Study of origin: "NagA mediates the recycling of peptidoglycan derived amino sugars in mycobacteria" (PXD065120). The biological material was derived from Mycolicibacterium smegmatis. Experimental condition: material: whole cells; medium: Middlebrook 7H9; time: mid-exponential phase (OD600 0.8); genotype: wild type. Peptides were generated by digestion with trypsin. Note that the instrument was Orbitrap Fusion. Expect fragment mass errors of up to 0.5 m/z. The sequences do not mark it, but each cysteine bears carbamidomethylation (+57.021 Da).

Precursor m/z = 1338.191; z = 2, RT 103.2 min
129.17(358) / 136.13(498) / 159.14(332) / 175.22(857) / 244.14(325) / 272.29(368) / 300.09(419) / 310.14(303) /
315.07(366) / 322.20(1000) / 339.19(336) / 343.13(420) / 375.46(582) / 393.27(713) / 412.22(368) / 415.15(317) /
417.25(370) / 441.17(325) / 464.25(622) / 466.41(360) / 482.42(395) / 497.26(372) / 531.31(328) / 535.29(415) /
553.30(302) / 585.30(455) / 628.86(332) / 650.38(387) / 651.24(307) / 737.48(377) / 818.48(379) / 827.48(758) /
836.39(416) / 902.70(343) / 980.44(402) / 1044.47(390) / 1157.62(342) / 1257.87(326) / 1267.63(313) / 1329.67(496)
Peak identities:
y1: 175.22
b3: 322.20
b4: 393.27
b5: 464.25
y5: 531.31
b6: 535.29
b7: 650.38
b8: 737.48
b9-H2O: 818.48
b9: 836.39
y11: 1044.47
y12: 1157.62
Shortlist:
1) ALHAAADSVLANVDAVLAANAADVDAAR (high)
PTMs: none | Taxon: Mycolicibacterium smegmatis | Precursor neutral mass: 2674.367 Da | Order not fixed by the main ion series: A1-H3, L10-V16, A18-D23, V24-A27